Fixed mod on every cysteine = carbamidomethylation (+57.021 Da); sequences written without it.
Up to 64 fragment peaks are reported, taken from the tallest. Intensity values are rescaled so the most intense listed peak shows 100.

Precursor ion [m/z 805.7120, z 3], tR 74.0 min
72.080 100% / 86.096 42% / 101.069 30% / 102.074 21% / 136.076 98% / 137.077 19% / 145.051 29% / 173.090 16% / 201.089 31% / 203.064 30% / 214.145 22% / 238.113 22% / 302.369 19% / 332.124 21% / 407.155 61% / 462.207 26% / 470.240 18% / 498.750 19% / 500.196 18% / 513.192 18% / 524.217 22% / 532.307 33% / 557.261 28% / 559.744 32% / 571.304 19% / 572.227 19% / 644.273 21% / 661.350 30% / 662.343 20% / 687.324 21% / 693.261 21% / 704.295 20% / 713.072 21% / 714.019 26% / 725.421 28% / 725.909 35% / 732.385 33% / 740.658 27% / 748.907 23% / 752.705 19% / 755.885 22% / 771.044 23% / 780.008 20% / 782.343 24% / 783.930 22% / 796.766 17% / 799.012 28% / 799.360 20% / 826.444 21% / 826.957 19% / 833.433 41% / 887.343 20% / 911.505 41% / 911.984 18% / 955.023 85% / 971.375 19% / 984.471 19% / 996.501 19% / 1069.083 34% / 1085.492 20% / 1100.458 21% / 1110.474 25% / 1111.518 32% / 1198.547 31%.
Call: AETNTAQMAEAVSDYTAENLGTK
Estimated probability: 0.90
Next best: none
Calculated monoisotopic mass: 2414.0907 Da
Mass error: +9.7 ppm
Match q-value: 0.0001
Measured neutral mass: 2414.114 Da
Residues whose order the peaks leave open: A1-E2, T3-V12, N19-K23
Peaks accounted for: immonium V (72.080), immonium L/I (86.096), immonium Q (101.069), immonium Y (136.076), a2+ (173.090), b2+ (201.089), int(MAE) (332.124), y9++ (498.750), b5-NH3+ (500.196), y5+ (532.307), y6+ (661.350), y7+ (732.385), y8+ (833.433), y9+ (996.501), b11-H2O+ (1100.458), y10+ (1111.518), y11+ (1198.547)

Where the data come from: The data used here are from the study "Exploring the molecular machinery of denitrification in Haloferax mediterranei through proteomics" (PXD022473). Sample species: Haloferax mediterranei ATCC 33500. Sample details: strain: R-4 (ATCC 33500); material: membrane fraction (detergent micelles); genotype: wild type; treatment: anaerobic with 50 mM nitrate (denitrifying); time: 6 days anaerobic incubation; medium: 20% salt water with 0.5% yeast extract; extract: Triton X-100 solubilised membrane proteins; method: reversed-phase peptide LC, positive ESI QTOF, Auto MS/MS. Protease for the digest: trypsin. These are CID spectra.